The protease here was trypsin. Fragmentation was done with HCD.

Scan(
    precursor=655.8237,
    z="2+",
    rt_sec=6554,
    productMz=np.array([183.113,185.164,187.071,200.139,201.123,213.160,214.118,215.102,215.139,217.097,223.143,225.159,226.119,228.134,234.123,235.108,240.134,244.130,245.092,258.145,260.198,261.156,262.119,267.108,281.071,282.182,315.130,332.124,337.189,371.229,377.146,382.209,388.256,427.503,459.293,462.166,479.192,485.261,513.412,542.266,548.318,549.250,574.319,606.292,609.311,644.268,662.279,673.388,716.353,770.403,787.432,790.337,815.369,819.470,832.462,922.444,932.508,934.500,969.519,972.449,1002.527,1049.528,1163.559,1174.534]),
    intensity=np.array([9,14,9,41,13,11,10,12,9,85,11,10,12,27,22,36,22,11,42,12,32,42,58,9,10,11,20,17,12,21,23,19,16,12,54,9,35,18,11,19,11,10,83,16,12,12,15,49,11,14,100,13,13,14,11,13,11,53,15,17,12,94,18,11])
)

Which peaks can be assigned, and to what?
260.198 y2 +LK; 388.256 y3 +Q; 459.293 y4 +A; 574.319 y5 +D; 673.388 y6 +V; 787.432 y7 +N; 934.500 y8 +F; 1049.528 y9 +N[+0.9840]; 1163.559 y10 +N; 262.119 b2 +FN; 377.146 b3 +N[+0.9840]; 371.229 y3-NH3; 770.403 y7-NH3; 245.092 b2-NH3; 234.123 a2; 187.071 internal-DA; 214.118 internal-NV; 215.102 internal-VD; 315.130 internal-DAQ

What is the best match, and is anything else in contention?
1. FNN[+0.9840]FNVDAQLK (0.99)

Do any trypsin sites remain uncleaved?
None were missed.

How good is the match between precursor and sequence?
Compared with the calculated m/z (655.8224), the error amounts to +2.0 ppm.